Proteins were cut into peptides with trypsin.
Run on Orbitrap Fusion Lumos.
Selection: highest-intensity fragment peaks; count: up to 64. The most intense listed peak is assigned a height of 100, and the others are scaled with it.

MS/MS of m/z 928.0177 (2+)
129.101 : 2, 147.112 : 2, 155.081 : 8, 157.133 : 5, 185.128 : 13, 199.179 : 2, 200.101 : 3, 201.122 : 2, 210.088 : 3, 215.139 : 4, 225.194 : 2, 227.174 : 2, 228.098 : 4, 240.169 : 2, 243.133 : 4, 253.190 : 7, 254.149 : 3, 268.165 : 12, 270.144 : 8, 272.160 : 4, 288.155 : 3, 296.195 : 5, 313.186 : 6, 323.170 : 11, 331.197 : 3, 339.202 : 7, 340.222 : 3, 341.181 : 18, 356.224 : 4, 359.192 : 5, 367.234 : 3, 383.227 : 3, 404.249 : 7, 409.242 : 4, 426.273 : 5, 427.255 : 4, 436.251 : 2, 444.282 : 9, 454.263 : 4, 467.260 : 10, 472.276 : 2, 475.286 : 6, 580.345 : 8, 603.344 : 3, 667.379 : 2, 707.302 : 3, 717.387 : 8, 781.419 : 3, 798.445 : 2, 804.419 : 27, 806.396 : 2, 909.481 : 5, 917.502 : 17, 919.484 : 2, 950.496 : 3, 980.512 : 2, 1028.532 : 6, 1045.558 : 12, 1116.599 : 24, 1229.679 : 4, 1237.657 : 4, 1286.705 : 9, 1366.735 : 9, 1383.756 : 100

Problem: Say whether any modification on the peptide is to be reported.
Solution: No, nothing to report.

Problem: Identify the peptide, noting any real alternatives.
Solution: LASSLPGLAQISNQASGLK
Certainty: 99%

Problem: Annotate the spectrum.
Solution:
129.101	y1-18
147.112	y1
155.081	internal PG
157.133	a2
185.128	b2
200.101	internal AQ
201.122	internal SL
254.149	b3-18
268.165	internal LPG
270.144	internal SSL-18
272.160	b3
288.155	internal SSL
313.186	internal LAQ
331.197	a4
339.202	internal PGLA
341.181	b4-18
359.192	b4
404.249	y4
426.273	internal LAQI
444.282	a5
454.263	b5-18
467.260	internal PGLAQ
472.276	b5
475.286	y5
580.345	internal PGLAQI
603.344	y6
717.387	y7
804.419	y8
917.502	y9
1028.532	y10-17
1045.558	y10
1116.599	y11
1229.679	y12
1286.705	y13
1366.735	y14-17
1383.756	y14